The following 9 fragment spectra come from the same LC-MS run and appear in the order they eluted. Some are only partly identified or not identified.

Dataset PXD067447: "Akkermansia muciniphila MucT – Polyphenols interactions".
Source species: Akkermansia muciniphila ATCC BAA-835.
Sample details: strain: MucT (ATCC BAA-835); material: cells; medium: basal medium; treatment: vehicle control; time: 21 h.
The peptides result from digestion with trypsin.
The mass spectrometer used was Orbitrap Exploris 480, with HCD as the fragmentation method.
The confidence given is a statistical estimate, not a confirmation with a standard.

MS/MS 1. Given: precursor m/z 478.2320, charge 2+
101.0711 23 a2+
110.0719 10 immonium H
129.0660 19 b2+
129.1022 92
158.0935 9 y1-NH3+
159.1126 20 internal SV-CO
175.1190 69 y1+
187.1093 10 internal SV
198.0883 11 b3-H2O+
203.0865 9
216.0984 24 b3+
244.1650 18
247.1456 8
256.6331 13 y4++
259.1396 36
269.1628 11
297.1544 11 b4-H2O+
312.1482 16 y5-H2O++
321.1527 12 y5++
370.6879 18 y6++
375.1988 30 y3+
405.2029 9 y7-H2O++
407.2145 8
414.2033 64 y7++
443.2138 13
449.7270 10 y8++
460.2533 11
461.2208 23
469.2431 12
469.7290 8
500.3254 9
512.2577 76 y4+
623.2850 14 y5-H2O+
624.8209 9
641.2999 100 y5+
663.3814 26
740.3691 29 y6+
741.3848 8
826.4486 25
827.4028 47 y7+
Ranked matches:
* GASVEHAER: 99%

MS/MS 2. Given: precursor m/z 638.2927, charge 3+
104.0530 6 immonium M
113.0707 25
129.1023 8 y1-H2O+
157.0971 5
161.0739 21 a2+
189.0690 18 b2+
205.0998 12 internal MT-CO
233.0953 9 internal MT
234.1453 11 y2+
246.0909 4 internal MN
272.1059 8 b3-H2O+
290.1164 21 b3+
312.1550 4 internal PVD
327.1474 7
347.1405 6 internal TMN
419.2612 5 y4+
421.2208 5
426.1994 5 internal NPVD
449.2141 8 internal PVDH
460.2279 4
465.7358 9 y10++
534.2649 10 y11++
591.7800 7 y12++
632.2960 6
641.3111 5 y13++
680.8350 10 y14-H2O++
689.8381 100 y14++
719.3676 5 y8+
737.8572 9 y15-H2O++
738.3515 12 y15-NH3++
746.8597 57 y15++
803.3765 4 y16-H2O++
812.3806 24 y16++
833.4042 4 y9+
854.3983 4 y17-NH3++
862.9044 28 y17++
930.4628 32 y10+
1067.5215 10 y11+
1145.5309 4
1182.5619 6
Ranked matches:
* GMTMNPVDHPNGGGEGKSK: 99%

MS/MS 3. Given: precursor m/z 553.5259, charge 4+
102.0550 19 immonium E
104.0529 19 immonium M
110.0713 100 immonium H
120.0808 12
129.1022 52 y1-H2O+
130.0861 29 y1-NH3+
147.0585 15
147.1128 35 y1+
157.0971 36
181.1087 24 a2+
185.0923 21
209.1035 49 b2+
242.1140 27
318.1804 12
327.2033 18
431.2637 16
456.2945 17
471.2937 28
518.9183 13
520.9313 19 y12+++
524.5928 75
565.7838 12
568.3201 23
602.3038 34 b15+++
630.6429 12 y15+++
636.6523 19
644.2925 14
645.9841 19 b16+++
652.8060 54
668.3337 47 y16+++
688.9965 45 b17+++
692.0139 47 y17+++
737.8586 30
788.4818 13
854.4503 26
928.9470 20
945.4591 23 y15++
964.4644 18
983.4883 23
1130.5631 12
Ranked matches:
* HALAEEERDLLERQNMEK: 90%

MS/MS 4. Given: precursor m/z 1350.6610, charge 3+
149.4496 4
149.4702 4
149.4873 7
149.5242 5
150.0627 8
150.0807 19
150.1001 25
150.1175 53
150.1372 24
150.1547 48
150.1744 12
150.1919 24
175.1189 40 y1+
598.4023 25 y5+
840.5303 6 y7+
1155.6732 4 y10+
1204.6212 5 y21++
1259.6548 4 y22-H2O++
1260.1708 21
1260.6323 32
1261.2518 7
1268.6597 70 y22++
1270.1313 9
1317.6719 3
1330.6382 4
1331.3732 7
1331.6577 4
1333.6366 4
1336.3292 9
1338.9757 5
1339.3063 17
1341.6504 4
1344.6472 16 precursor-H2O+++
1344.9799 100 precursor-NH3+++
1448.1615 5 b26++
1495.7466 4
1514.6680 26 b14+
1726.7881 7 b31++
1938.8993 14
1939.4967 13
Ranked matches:
* AAEAMQVFVNHNSDQGPNGHGYRREESVEIEPVVKR: 60%

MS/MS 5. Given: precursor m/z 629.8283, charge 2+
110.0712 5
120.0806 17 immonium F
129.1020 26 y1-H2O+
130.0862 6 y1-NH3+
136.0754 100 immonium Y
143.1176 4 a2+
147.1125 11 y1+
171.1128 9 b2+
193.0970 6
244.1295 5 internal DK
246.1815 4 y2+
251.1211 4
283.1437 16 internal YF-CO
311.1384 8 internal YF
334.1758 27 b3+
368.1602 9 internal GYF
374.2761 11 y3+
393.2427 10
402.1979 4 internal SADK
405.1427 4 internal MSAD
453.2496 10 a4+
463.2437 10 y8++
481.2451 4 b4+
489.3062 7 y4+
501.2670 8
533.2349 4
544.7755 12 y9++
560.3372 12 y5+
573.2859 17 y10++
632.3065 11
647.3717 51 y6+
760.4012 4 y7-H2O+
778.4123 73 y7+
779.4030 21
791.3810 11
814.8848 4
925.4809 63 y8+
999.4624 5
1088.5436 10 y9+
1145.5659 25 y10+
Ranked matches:
* LGYFMSADKVK: 99%

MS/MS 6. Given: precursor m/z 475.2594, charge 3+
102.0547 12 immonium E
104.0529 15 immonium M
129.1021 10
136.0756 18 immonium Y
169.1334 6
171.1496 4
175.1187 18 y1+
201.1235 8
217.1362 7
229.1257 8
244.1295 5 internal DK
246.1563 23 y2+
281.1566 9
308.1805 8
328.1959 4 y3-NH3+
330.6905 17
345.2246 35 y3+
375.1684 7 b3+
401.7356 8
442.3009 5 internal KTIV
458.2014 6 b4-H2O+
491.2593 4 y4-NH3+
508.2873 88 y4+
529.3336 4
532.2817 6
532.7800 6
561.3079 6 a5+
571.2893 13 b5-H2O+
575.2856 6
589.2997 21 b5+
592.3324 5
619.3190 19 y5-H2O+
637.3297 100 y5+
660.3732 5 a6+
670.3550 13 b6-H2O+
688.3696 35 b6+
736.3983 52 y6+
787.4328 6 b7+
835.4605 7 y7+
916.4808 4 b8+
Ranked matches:
* MDKTIVVEYVAR: 99%

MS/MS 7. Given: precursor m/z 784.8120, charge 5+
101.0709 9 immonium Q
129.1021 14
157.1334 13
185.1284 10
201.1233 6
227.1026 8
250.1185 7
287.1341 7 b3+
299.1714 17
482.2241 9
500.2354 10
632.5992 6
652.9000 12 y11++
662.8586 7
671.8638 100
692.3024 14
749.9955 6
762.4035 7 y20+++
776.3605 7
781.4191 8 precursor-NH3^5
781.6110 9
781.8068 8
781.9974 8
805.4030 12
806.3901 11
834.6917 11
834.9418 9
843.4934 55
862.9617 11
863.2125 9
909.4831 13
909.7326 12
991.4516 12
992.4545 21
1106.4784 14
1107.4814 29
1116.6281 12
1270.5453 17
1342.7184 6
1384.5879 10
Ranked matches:
* SAQWITAKEYTDIKYETTDNGSIAKITINRPHVR: 60%
Another precursor seems to contribute: ALNYDGEIEQMER [z=2] - b2+ 185.1284, b3+ 299.1714, y5+ 692.3024, y8+ 991.4516, y9+ 1106.4784

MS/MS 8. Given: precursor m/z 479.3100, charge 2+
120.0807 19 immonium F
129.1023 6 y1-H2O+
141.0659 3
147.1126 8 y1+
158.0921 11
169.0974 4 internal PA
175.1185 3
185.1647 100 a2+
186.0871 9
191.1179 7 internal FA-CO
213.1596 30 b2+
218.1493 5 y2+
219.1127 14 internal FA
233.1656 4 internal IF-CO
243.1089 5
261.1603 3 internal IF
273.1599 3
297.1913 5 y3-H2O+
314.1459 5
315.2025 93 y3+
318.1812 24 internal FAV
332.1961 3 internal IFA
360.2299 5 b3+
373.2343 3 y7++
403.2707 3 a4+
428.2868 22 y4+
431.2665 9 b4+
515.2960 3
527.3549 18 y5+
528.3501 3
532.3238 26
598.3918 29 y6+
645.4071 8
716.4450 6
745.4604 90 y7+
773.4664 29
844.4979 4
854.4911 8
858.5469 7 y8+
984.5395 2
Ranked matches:
* VIFAVLPAK: 99%

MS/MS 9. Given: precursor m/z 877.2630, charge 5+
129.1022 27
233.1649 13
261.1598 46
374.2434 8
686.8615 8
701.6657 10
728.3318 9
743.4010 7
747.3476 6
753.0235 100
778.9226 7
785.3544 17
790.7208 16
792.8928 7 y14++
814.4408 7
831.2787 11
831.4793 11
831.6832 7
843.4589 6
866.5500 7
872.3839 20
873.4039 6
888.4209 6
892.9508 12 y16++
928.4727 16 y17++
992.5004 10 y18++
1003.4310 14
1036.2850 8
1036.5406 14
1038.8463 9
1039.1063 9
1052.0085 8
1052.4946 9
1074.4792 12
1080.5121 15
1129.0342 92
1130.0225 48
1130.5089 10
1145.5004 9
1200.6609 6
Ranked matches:
* IKYYLFGHGKPGAPVKEALTEVQASLDSLWAAVEKDAHSR: 60%